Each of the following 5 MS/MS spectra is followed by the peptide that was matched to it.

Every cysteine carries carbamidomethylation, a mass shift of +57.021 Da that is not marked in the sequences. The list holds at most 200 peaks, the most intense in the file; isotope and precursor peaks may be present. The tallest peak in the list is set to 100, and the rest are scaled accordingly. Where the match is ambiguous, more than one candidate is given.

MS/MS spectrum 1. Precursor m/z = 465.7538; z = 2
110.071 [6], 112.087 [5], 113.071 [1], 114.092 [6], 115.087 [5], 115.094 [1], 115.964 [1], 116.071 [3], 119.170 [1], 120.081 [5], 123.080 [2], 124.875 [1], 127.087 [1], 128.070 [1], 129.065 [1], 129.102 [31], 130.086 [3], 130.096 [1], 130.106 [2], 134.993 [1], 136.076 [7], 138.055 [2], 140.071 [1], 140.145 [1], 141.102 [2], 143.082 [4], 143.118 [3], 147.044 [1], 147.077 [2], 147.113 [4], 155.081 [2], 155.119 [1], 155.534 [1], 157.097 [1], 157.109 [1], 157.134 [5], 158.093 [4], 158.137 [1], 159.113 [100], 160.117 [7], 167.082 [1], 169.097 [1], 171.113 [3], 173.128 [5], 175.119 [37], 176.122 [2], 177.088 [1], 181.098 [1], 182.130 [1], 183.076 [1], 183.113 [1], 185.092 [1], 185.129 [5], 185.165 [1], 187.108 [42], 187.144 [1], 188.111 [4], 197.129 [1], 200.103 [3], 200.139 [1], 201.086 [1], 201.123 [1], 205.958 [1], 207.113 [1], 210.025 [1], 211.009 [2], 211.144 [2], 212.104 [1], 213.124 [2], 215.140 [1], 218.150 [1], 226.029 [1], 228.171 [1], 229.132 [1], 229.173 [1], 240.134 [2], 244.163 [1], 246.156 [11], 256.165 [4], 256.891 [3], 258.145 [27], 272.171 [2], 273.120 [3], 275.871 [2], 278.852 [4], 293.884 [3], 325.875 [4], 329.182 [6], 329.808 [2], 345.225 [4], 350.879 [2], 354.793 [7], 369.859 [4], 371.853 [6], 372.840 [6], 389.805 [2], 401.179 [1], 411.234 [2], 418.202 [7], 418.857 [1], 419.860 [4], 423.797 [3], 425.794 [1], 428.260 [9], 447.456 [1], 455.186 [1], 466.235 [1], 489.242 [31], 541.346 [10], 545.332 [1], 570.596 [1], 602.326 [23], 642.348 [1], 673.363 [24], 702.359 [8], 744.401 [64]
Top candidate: SVAAIAQDR
How sure: high, 99%
Not ruled out: n/a
Precursor mass error: +0.0 ppm
Labelled peaks: y(1) = 175.119, y(3) = 418.202, y(4) = 489.242, y(5) = 602.326, y(6) = 673.363, y(7) = 744.401, b(2) = 187.108, b(3) = 258.145, b(4) = 329.182, y(1)-H2O = 157.109, y(1)-NH3 = 158.093, y(2)-NH3 = 273.120, y(3)-NH3 = 401.179, b(2)-H2O = 169.097, b(3)-H2O = 240.134, a(2) = 159.113, internal AA-CO = 115.087, internal AA = 143.082, internal VA-CO = 143.118, internal AI-CO = 157.134, internal VA = 171.113, internal AI = 185.129, internal AQ = 200.103, internal AAI = 256.165, immonium R-NH3 = 112.087, internal AI-CO isotope = 158.137, a(2) isotope = 160.117, y(1) isotope = 176.122, b(2) isotope = 188.111

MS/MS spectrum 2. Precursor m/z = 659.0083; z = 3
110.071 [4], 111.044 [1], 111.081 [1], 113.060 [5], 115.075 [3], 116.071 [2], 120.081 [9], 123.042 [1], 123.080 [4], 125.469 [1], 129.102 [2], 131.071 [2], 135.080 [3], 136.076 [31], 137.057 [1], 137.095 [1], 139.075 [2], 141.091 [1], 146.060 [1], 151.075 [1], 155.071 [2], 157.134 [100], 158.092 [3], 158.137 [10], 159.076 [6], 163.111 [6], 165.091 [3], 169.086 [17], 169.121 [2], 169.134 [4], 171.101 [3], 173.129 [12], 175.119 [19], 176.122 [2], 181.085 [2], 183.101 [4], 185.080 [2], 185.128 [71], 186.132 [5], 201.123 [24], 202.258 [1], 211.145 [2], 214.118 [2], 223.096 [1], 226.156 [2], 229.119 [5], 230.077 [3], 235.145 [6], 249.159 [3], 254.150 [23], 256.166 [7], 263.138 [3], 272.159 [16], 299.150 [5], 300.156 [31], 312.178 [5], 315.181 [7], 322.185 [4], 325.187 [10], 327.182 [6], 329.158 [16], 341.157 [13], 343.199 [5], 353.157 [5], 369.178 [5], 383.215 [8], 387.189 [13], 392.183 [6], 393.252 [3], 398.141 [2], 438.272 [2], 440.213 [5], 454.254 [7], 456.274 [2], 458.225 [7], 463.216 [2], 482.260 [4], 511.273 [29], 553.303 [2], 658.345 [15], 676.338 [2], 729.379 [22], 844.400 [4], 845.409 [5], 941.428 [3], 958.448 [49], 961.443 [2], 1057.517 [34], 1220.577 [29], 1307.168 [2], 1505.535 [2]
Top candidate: ALASLADIYVNDAFGAAHR
How sure: high, 99%
Not ruled out: n/a
Precursor mass error: +3.6 ppm
Labelled peaks: y(1) = 175.119, y(2) = 312.178, y(3) = 383.215, y(4) = 454.254, y(5) = 511.273, y(7) = 729.379, y(8) = 844.400, y(9) = 958.448, y(10) = 1057.517, y(11) = 1220.577, b(2) = 185.128, b(3) = 256.166, b(4) = 343.199, y(1)-NH3 = 158.092, y(9)-NH3 = 941.428, b(4)-H2O = 325.187, b(5)-H2O = 438.272, a(2) = 157.134, internal AS = 159.076, internal SL-CO = 173.129, internal SL = 201.123, internal VN = 214.118, internal DI = 229.119, internal ND = 230.077, internal YV-CO = 235.145, internal LAS-H2O = 254.150, internal YV = 263.138, internal LAS = 272.159, internal LAD = 300.156, internal SLAD = 387.189, internal DIY = 392.183, internal ADIY = 463.216, immonium H = 110.071, immonium F = 120.081, immonium Y = 136.076, a(2) isotope = 158.137, y(1) isotope = 176.122, b(2) isotope = 186.132

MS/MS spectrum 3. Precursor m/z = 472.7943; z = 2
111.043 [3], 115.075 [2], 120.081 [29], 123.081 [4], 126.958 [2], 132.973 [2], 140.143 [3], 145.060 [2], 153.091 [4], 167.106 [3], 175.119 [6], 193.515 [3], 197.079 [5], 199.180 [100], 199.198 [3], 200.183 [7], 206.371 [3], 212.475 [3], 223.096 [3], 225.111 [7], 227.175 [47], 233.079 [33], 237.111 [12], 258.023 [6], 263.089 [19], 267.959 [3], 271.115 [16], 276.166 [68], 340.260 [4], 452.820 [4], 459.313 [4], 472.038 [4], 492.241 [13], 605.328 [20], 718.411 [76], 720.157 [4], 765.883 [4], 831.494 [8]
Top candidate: LILLTDTR
How sure: high, 99%
Not ruled out: n/a
Precursor mass error: +4.0 ppm
Protein's organism: Synechococcus elongatus
Labelled peaks: y(1) = 175.119, y(2) = 276.166, y(4) = 492.241, y(5) = 605.328, y(6) = 718.411, y(7) = 831.494, b(2) = 227.175, b(3) = 340.260, a(2) = 199.180, a(2) isotope = 200.183

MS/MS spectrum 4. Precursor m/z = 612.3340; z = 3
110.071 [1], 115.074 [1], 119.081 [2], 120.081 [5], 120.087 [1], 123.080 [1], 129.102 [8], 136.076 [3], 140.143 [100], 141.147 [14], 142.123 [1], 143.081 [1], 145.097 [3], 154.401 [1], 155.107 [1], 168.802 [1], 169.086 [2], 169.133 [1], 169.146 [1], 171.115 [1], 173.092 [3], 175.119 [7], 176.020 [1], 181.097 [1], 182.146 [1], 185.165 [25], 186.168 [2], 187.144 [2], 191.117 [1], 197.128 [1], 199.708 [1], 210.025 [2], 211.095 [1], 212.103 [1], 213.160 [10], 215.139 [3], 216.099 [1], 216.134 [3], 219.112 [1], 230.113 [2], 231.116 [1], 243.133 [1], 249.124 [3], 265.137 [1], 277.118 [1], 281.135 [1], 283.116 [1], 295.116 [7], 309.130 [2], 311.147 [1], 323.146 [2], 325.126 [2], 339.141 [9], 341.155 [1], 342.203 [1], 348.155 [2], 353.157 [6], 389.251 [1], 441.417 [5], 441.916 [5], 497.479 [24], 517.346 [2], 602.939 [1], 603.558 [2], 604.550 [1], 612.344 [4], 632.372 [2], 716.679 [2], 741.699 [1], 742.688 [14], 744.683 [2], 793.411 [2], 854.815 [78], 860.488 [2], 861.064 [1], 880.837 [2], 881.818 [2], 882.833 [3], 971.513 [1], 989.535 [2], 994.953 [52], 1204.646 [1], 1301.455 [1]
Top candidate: VIEFAASKEDLDTLKR
How sure: fairly high, 90%
Not ruled out: n/a
Precursor mass error: -1.9 ppm
Labelled peaks: y(1) = 175.119, y(4) = 517.346, y(5) = 632.372, y(7) = 860.488, y(8) = 989.535, y(10) = 1204.646, b(2) = 213.160, b(3) = 342.203, y(8)-H2O = 971.513, a(2) = 185.165, immonium F = 120.081, a(2) isotope = 186.168

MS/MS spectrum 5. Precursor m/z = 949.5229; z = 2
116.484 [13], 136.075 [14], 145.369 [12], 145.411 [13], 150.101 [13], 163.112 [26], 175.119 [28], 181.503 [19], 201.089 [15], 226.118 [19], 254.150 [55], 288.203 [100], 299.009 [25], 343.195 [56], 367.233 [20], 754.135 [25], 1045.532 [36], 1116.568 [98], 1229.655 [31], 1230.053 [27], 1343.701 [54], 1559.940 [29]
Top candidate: ASLALVNLAGADLSQADLR
How sure: fairly high, 90%
Not ruled out: n/a
Precursor mass error: +2.3 ppm
Protein's organism: Synechococcus elongatus
Labelled peaks: y(1) = 175.119, y(2) = 288.203, y(10) = 1045.532, y(11) = 1116.568, y(12) = 1229.655, y(13) = 1343.701, b(4) = 343.195, b(3)-H2O = 254.150

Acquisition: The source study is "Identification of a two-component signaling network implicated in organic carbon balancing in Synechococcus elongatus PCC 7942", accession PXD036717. The sample was obtained from Synechococcus elongatus PCC 7942 = FACHB-805. Digestion enzyme: trypsin. Instrument | Q Exactive. Fragment peaks have been charge-reduced to 1+ wherever their charge could be determined.